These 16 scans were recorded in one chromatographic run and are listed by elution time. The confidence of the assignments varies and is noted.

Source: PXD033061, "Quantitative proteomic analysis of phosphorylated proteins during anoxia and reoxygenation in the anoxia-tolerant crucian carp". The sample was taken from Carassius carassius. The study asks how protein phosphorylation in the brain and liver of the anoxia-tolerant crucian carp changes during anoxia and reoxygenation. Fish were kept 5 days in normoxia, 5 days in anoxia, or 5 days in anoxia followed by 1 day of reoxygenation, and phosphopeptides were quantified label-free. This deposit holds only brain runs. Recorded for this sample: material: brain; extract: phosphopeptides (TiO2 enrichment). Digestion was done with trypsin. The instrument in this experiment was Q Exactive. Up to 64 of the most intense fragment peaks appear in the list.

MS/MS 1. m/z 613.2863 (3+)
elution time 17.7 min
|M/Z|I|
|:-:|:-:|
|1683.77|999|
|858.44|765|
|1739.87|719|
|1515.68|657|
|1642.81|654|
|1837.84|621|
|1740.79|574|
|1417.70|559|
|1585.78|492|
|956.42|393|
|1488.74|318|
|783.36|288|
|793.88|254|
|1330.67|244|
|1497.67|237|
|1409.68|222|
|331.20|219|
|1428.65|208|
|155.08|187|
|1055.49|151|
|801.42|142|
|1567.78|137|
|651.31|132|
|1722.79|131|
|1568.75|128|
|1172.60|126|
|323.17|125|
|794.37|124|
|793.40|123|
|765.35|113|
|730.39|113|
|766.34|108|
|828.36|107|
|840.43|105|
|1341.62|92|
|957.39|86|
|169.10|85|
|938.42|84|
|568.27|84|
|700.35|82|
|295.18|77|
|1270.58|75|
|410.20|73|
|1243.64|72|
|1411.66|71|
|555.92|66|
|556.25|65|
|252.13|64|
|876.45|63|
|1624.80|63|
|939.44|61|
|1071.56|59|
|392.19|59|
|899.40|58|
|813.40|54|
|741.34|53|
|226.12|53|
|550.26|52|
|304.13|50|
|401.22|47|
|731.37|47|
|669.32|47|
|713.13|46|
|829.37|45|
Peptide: PGPASSATNVGASSRS[Phospho]PSK 0.80; else PGPASSATNVGASS[Phospho]RSPSK 0.10; else PGPASSATNVGASSRSPS[Phospho]K 0.05
Same sequence; the site is what is uncertain.
Annotation (best match): 155.08 [b_2] | 169.10 [internal PA] | 226.12 [internal GPA] | 252.13 [b_3] | 295.18 [a_4] | 323.17 [b_4] | 331.20 [y_3] | 392.19 [b_5-18] | 401.22 [y_8-98^2] | 410.20 [b_5] | 550.26 [b_7-18] | 568.27 [b_7] | 651.31 [b_8-18] | 669.32 [b_8] | 730.39 [y_7-98] | 765.35 [b_9-18] | 766.34 [b_9-17] | 783.36 [b_9] | 793.40 [y_17-98^2] | 801.42 [y_8-98] | 828.36 [y_7] | 858.44 [y_9-98] | 899.40 [y_8] | 938.42 [y_9-18] | 956.42 [y_9] | 1055.49 [y_10] | 1071.56 [y_11-98] | 1172.60 [y_12-98] | 1243.64 [y_13-98] | 1270.58 [y_12] | 1330.67 [y_14-98] | 1341.62 [y_13] | 1409.68 [b_16-98] | 1417.70 [y_15-98] | 1428.65 [y_14] | 1488.74 [y_16-98] | 1497.67 [y_15-18] | 1515.68 [y_15] | 1585.78 [y_17-98] | 1642.81 [y_18-98] | 1683.77 [y_17] | 1722.79 [y_18-18] | 1740.79 [y_18] | 1837.84 [parent]

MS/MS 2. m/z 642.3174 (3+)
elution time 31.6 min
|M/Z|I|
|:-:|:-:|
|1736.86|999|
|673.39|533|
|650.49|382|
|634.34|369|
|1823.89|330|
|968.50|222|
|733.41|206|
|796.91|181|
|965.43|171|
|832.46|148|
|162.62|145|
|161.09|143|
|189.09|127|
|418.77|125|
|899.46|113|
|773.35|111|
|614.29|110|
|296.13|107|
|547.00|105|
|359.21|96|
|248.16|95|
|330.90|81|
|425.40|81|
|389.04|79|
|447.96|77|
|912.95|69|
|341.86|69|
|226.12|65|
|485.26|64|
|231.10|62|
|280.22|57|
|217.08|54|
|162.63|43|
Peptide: TSGSSNTDTNKVVGSLETK 0.90
Theoretical neutral mass: 1923.9385 Da | Backbone bonds with an ion: 6 of 18 | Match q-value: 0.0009 | Order taken from the database: G3-S4, S5-V12, G14-E17, T18-K19
Annotation: 161.09 [a_2] | 189.09 [b_2] | 217.08 [internal TD] | 231.10 [internal ET] | 248.16 [y_2] | 634.34 [y_6] | 733.41 [y_7] | 796.91 [y_15^2] | 1736.86 [y_17] | 1823.89 [y_18]

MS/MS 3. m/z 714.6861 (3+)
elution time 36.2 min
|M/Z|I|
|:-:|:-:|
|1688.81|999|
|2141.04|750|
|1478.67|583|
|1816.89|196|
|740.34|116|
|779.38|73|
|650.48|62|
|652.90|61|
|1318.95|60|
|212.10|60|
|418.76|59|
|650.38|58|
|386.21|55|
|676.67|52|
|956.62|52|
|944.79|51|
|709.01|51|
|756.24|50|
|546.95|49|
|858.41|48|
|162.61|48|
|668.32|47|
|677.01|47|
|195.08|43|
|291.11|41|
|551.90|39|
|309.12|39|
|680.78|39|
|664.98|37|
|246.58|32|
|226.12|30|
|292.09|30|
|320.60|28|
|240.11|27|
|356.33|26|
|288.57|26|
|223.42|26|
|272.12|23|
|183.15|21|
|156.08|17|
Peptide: NPNKPLPEDNEEYRDALK 0.60
Annotation: 195.08 [b_2-17] | 212.10 [b_2] | 309.12 [b_3-17] | 709.01 [parent-17^3] | 1478.67 [y_12] | 1688.81 [y_14] | 1816.89 [y_15]

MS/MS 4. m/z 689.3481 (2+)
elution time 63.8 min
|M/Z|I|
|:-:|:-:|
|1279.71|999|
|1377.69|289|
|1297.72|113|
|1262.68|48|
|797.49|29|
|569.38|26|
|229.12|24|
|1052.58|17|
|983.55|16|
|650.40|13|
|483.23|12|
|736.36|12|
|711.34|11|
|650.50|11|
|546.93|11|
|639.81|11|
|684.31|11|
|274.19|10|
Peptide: RAS[Phospho]ADVELLAPR 0.90
Theoretical neutral mass: 1376.6813 Da | Backbone bonds with an ion: 3 of 11 | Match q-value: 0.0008 | Order taken from the database: R1-S3, A4-D5, V6-E7, L8-R12
Annotation: 483.23 [b_5-98] | 569.38 [y_5] | 711.34 [b_7-98] | 797.49 [y_7] | 983.55 [y_9] | 1052.58 [y_10-98] | 1377.69 [parent]

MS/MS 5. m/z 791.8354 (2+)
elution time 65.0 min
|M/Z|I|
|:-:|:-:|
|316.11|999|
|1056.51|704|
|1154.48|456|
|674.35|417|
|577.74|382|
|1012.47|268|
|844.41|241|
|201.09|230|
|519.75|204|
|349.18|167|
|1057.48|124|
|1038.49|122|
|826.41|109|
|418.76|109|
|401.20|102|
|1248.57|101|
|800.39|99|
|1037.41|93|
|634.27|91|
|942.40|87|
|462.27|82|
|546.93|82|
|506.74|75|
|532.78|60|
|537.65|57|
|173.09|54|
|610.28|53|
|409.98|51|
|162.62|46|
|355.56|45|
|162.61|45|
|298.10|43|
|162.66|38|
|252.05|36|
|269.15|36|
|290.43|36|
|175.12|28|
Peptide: AEDLPDTS[Phospho]PDISSR 0.80; else AEDLPDT[Phospho]SPDISSR 0.15
Same sequence; the site is what is uncertain.
Annotation (best match): 173.09 [a_2] | 175.12 [y_1] | 201.09 [b_2] | 298.10 [b_3-18] | 316.11 [b_3] | 349.18 [y_3] | 462.27 [y_4] | 577.74 [y_10^2] | 674.35 [y_6] | 844.41 [y_8-98] | 942.40 [y_8] | 1056.51 [y_10-98] | 1154.48 [y_10]

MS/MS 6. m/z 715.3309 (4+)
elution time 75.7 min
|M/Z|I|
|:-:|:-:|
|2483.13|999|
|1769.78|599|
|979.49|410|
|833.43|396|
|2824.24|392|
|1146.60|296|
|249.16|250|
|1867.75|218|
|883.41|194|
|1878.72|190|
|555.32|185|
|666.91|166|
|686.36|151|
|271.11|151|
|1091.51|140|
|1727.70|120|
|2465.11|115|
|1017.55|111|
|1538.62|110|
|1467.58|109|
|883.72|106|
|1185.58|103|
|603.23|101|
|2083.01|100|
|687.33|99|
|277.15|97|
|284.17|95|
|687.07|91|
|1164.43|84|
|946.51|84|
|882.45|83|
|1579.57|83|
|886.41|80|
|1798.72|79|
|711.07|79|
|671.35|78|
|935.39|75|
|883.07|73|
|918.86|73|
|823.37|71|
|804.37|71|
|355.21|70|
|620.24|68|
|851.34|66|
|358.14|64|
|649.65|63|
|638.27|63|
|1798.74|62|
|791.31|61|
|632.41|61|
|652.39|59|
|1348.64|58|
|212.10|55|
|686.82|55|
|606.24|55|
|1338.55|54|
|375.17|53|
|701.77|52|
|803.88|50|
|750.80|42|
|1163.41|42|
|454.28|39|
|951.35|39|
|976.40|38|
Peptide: NPYGNDDGGRNNSDHVEAIFMTVAHK 0.90
Theoretical neutral mass: 2857.2838 Da | Backbone bonds with an ion: 13 of 25 | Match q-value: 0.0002 | Order taken from the database: G4-D7, G8-V16, H25-K26
Annotation: 212.10 [b_2] | 284.17 [y_2] | 355.21 [y_3] | 358.14 [b_3-17] | 375.17 [b_3] | 454.28 [y_4] | 555.32 [y_5] | 638.27 [b_18^3] | 686.36 [y_6] | 686.82 [y_25^4] | 687.07 [y_25^4 M+1] | 711.07 [parent-17^4] | 833.43 [y_7] | 883.07 [y_24^3] | 883.41 [y_24^3 M+1] | 946.51 [y_8] | 1017.55 [y_9] | 1146.60 [y_10] | 2083.01 [y_19]

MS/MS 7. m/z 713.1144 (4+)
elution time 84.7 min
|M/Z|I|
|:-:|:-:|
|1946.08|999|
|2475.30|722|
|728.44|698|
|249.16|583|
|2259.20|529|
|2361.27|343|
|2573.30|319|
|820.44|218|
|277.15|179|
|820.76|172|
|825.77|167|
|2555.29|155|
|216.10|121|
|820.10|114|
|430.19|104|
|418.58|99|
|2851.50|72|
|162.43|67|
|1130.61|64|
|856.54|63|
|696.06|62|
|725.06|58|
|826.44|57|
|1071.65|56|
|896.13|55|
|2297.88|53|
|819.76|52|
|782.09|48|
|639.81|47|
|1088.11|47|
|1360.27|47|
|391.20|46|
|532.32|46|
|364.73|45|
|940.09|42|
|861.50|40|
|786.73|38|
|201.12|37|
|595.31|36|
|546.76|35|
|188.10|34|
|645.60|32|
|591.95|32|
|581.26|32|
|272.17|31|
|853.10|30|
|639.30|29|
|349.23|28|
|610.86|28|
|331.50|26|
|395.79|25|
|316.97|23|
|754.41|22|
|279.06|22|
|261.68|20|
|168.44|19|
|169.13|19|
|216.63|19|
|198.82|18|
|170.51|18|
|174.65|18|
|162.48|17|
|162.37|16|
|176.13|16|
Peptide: YLNTSSAS[Phospho]PELREHLSQKPVFLPR 0.50; else YLNTS[Phospho]SASPELREHLSQKPVFLPR 0.20; else YLNTSS[Phospho]ASPELREHLSQKPVFLPR 0.15
Same sequence; the site is what is uncertain.
Annotation (best match): 188.10 [internal NT-28] | 201.12 [internal LS] | 216.10 [internal NT] | 249.16 [a_2] | 272.17 [y_2] | 277.15 [b_2] | 364.73 [y_6^2] | 391.20 [b_3] | 532.32 [y_4] | 728.44 [y_6] | 786.73 [y_20^3] | 856.54 [y_7] | 896.13 [y_23^3] | 1130.61 [y_20-98^2] | 1946.08 [y_16] | 2361.27 [y_21-98] | 2475.30 [y_22-98] | 2555.29 [y_22-18] | 2573.30 [y_22]

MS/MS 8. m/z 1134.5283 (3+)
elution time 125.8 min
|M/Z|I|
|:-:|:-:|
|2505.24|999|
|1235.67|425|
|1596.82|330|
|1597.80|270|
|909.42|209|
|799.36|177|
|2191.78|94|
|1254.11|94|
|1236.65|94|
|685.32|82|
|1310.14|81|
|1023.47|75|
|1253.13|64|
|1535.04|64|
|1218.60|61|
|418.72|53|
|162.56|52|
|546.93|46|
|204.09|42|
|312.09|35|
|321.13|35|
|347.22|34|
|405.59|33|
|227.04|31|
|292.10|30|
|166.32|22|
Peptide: S[Phospho]VSSDNLNPAGQSMTHVPYTPPEDLSHLLSK 0.25; else SVSS[Phospho]DNLNPAGQSMTHVPYTPPEDLSHLLSK 0.20; else SVS[Phospho]SDNLNPAGQSMTHVPYTPPEDLSHLLSK 0.15
Same sequence; the site is what is uncertain.
Annotation (best match): 347.22 [y_3] | 685.32 [b_7-98] | 799.36 [b_8-98] | 1235.67 [y_11] | 1253.13 [y_23^2] | 1310.14 [y_24^2] | 1596.82 [y_14] | 2505.24 [y_23]

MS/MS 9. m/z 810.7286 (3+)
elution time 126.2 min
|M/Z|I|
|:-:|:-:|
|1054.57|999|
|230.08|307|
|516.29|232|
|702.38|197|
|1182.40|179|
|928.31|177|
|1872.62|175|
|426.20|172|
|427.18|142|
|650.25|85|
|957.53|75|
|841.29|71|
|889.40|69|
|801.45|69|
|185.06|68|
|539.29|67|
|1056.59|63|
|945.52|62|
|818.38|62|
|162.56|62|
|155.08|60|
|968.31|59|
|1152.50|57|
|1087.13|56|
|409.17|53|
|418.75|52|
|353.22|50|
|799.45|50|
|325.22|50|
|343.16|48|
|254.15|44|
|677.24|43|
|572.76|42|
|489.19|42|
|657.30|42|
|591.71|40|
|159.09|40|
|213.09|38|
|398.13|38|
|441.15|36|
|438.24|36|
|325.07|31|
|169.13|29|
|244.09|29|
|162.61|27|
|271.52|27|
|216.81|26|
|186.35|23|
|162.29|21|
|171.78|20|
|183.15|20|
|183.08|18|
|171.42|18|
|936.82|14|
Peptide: QAS[Phospho]GGNVDRQPSVPGVVWPPFR 0.45; else QASGGNVDRQPS[Phospho]VPGVVWPPFR 0.15
Same sequence; the site is what is uncertain.
Annotation (best match): 159.09 [imm(W)] | 183.08 [b_2-17] | 254.15 [internal VPG] | 353.22 [internal VPGV] | 516.29 [y_4] | 677.24 [b_7-17] | 702.38 [y_5] | 801.45 [y_6] | 957.53 [y_8] | 1054.57 [y_9]

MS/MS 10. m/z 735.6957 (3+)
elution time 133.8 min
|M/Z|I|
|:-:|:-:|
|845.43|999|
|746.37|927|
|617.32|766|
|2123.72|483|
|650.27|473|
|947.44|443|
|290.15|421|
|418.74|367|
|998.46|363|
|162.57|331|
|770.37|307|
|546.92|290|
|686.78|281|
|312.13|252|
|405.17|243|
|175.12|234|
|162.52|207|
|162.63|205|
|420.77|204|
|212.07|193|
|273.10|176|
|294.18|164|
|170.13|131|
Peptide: NNTELSVMKDEVVEVLDDR 0.90
Theoretical neutral mass: 2204.0631 Da | Backbone bonds with an ion: 6 of 18 | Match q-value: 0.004 | Order taken from the database: N1-V12, V15-L16
Annotation: 175.12 [y_1] | 212.07 [b_2-17] | 290.15 [y_2] | 312.13 [b_3-18] | 405.17 [y_3] | 617.32 [y_5] | 746.37 [y_6] | 845.43 [y_7]

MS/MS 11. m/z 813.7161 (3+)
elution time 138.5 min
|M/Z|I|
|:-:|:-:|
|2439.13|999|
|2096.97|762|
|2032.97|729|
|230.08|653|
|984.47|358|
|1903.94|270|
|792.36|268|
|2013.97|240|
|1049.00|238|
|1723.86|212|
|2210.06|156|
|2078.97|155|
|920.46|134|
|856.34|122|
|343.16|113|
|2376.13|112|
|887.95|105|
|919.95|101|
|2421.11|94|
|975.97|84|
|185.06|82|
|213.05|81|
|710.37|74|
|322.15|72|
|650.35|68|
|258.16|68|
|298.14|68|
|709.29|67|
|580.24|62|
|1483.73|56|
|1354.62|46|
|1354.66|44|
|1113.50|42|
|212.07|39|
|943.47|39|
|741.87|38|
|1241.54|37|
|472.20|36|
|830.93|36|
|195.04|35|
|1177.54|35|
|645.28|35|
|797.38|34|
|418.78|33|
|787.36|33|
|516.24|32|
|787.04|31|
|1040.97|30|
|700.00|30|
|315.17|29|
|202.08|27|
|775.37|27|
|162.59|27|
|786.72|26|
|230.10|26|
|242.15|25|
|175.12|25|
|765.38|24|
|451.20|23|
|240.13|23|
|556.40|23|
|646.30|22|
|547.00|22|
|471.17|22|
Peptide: DNIEEDLQKLQEKFEEEM[Oxidation]R 0.99
Theoretical neutral mass: 2438.1271 Da | Backbone bonds with an ion: 16 of 18 | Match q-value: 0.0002 | Order taken from the database: L7-Q8, E12-K13
Annotation: 175.12 [y_1] | 202.08 [a_2] | 212.07 [b_2-18] | 213.05 [b_2-17] | 230.08 [b_2] | 242.15 [internal LQ] | 258.16 [y_2-64] | 315.17 [a_3] | 322.15 [y_2] | 343.16 [b_3] | 451.20 [y_3] | 472.20 [b_4] | 516.24 [y_4-64] | 580.24 [y_4] | 709.29 [y_5] | 741.87 [y_11^2] | 775.37 [y_18^3] | 797.38 [y_12-17^2] | 856.34 [y_6] | 887.95 [y_14-64^2] | 919.95 [y_14^2] | 975.97 [y_15-17^2] | 984.47 [y_15^2] | 1049.00 [y_16^2] | 1113.50 [y_8] | 1177.54 [y_9-64] | 1241.54 [y_9] | 1354.62 [y_10] | 1723.86 [y_13] | 1903.94 [y_15-64] | 2032.97 [y_16-64] | 2078.97 [y_16-18] | 2096.97 [y_16] | 2210.06 [y_17] | 2439.13 [parent]

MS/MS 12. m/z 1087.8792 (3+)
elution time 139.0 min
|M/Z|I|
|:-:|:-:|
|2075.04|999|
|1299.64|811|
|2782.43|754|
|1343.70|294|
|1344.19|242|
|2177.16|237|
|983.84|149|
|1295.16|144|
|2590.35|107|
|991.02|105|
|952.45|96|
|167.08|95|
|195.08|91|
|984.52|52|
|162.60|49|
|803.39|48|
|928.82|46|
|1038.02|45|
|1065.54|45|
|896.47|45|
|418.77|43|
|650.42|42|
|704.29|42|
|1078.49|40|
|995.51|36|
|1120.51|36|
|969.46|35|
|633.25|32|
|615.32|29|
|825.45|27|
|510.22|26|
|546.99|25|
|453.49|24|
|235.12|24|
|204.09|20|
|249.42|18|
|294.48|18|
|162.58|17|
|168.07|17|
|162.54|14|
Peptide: TLPS[Phospho]PPPDEAPVPIVTSAIPHIYSSPGASQR 0.75; else T[Phospho]LPSPPPDEAPVPIVTSAIPHIYSSPGASQR 0.15
Same sequence; the site is what is uncertain.
Annotation (best match): 510.22 [internal PPDEA] | 615.32 [y_6] | 952.45 [y_9] | 991.02 [y_19^2] | 1065.54 [y_10] | 1295.16 [y_25^2] | 1299.64 [y_12] | 1343.70 [y_26^2] | 2177.16 [y_21]

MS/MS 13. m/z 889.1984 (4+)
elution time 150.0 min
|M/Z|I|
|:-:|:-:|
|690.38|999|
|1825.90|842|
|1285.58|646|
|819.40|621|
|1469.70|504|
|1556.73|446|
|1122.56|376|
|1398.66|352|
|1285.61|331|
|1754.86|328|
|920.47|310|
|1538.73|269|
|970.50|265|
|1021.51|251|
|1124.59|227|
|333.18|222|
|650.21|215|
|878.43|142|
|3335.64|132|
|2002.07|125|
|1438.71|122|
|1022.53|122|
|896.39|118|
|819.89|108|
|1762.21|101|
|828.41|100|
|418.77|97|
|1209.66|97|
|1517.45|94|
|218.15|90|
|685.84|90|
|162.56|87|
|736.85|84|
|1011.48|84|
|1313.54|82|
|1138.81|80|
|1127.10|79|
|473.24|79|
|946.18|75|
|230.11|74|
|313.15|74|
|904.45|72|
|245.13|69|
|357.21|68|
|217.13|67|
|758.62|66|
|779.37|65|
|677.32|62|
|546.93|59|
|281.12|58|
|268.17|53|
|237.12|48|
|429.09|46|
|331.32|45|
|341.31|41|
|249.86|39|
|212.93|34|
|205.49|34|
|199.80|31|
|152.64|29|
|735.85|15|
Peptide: VKVDNHSDFQDIASVVAITQTYTTTEPFIDAK 0.90
Theoretical neutral mass: 3552.7624 Da | Backbone bonds with an ion: 13 of 31 | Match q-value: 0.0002 | Order taken from the database: V1-D11, I18-Y22, T25-E26, P27-I29, A31-K32
Annotation: 217.13 [internal PF-28] | 218.15 [y_2] | 230.11 [internal TQ] | 245.13 [internal PF] | 333.18 [y_3] | 357.21 [internal ASVV] | 473.24 [internal PFID] | 690.38 [y_6] | 819.40 [b_15-18^2] | 819.89 [b_15-17^2] | 828.41 [b_15^2] | 904.45 [b_17-18^2] | 920.47 [y_8] | 1021.51 [y_9] | 1122.56 [y_10] | 1285.58 [b_11] | 1398.66 [b_12] | 1469.70 [b_13] | 1538.73 [b_14-18] | 1556.73 [b_14] | 1754.86 [b_16] | 1825.90 [b_17]

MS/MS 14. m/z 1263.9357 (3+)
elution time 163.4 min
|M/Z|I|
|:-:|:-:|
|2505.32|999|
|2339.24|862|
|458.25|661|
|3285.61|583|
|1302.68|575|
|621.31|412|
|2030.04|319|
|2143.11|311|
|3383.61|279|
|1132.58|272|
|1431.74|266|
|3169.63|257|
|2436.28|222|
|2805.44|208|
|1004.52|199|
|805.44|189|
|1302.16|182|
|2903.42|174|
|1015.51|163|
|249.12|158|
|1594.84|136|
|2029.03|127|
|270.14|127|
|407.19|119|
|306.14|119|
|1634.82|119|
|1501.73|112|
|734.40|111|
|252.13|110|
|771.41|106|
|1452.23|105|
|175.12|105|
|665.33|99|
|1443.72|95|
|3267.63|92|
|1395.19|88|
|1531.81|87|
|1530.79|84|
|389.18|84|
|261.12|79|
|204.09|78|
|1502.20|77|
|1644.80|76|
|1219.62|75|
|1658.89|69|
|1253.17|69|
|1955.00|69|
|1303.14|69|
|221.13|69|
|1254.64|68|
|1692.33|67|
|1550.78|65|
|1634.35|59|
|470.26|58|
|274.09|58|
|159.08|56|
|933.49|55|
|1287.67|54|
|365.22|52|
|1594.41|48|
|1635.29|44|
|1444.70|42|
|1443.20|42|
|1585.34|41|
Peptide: SAFTPATLSGSS[Phospho]PS[Phospho]PVLGQGEKVEGLQAQALYPWR 0.50; else SAFTPATLS[Phospho]GSSPS[Phospho]PVLGQGEKVEGLQAQALYPWR 0.20; else SAFTPAT[Phospho]LSGSSPS[Phospho]PVLGQGEKVEGLQAQALYPWR 0.20; else SAFTPATLSGS[Phospho]SPS[Phospho]PVLGQGEKVEGLQAQALYPWR 0.05
Same sequence; the site is what is uncertain.
Annotation (best match): 159.08 [b_2] | 175.12 [y_1] | 221.13 [internal FT-28] | 249.12 [internal FT] | 252.13 [internal TPA-18] | 261.12 [internal YP] | 270.14 [internal TPA] | 306.14 [b_3] | 389.18 [b_4-18] | 407.19 [b_4] | 458.25 [y_3] | 621.31 [y_4] | 734.40 [y_5] | 771.41 [b_8-18] | 805.44 [y_6] | 933.49 [y_7] | 1004.52 [y_8] | 1015.51 [y_18^2] | 1132.58 [y_9] | 1253.17 [y_23-98^2] | 1302.16 [y_23^2] | 1302.68 [y_11] | 1431.74 [y_12] | 1452.23 [y_27-98^2] | 1530.79 [y_13] | 1635.29 [y_30-17^2] | 1658.89 [y_14] | 1692.33 [y_31^2] | 1955.00 [y_17-18] | 2030.04 [y_18] | 2143.11 [y_19] | 2339.24 [y_21] | 2505.32 [y_23-98] | 2903.42 [y_27-98] | 3285.61 [y_31-98] | 3383.61 [y_31]

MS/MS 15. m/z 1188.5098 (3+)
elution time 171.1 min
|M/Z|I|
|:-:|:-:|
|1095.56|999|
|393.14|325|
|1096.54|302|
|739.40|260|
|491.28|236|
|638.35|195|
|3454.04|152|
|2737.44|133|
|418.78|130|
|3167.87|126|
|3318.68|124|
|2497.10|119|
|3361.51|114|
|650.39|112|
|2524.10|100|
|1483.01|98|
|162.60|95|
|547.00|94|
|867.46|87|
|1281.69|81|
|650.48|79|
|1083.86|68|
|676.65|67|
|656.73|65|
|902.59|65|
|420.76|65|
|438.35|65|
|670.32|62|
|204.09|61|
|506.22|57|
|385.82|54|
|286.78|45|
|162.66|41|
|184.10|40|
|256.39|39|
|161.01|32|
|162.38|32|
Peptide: YNDLLT[Phospho]LDDLENLTSDQS[Phospho]EEPMQTFSSGLK 0.15; else YNDLLTLDDLENLTS[Phospho]DQS[Phospho]EEPMQTFSSGLK 0.15; else YNDLLT[Phospho]LDDLENLTS[Phospho]DQSEEPMQTFSSGLK 0.10; else YNDLLTLDDLENLT[Phospho]SDQS[Phospho]EEPMQTFSSGLK 0.10
Same sequence; the site is what is uncertain.
Annotation (best match): 393.14 [b_3] | 491.28 [y_5] | 506.22 [b_4] | 638.35 [y_6] | 739.40 [y_7] | 867.46 [y_8] | 1095.56 [y_10]

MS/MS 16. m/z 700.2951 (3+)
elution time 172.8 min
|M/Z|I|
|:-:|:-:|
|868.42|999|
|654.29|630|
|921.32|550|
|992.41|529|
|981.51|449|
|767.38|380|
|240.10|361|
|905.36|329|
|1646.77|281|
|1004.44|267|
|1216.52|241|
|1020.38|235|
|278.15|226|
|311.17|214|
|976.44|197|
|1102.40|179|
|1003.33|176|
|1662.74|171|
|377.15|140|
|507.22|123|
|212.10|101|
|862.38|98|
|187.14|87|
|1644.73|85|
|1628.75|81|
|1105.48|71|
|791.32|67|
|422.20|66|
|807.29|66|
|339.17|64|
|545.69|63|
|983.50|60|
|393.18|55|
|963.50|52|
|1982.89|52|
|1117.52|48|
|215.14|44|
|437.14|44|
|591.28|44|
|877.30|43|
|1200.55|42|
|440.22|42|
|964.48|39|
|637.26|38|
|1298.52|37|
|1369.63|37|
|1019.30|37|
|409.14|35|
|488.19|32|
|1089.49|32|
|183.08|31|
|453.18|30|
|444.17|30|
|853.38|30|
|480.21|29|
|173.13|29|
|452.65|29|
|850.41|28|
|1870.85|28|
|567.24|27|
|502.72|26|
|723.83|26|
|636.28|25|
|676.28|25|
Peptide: AS[Phospho]GVT[Phospho]VDDNVLTIFNDMK 0.99
Theoretical neutral mass: 2097.8731 Da | Backbone bonds with an ion: 7 of 17 | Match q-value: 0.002 | Order taken from the database: A1-V10, M17-K18
Annotation: 187.14 [internal LT-28] | 215.14 [internal LT] | 278.15 [y_2] | 377.15 [internal FND] | 393.18 [y_3] | 444.17 [internal VDDN] | 507.22 [y_4] | 636.28 [y_5-18] | 637.26 [y_5-17] | 654.29 [y_5] | 767.38 [y_6] | 807.29 [b_8-98] | 850.41 [y_7-18] | 868.42 [y_7] | 963.50 [y_8-18] | 964.48 [y_8-17] | 981.51 [y_8]